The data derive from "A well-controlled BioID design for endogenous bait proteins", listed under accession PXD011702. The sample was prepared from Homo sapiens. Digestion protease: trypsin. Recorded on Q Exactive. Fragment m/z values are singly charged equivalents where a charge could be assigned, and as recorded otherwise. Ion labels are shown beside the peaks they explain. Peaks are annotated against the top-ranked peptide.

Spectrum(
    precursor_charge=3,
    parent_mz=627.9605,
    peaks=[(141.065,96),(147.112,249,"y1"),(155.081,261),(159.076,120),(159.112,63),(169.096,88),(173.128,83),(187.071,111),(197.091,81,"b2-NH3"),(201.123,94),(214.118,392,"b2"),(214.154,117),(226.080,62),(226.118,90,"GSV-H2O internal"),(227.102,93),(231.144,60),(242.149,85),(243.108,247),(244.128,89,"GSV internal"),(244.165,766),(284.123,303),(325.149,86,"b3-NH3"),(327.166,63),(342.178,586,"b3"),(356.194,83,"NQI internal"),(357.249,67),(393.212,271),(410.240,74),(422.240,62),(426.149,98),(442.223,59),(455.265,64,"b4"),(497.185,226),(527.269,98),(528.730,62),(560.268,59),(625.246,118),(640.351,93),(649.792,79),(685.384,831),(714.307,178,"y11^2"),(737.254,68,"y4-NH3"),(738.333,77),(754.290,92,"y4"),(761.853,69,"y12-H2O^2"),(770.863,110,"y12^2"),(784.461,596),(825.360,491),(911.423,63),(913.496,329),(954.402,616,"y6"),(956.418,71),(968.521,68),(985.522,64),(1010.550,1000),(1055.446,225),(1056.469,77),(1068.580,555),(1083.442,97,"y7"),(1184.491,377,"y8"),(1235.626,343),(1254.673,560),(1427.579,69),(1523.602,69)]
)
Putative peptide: VNQIGSVTESLQAC[Glutathione]K
ID confidence: 0.90
Mass error: -0.6 ppm; Intensity explained: 26%; Backbone bonds with an ion: 8 of 14; Precursor neutral mass: 1880.860 Da; Stretches of unproven order: V1-N2, G5-V7, S10-L11, Q12-C14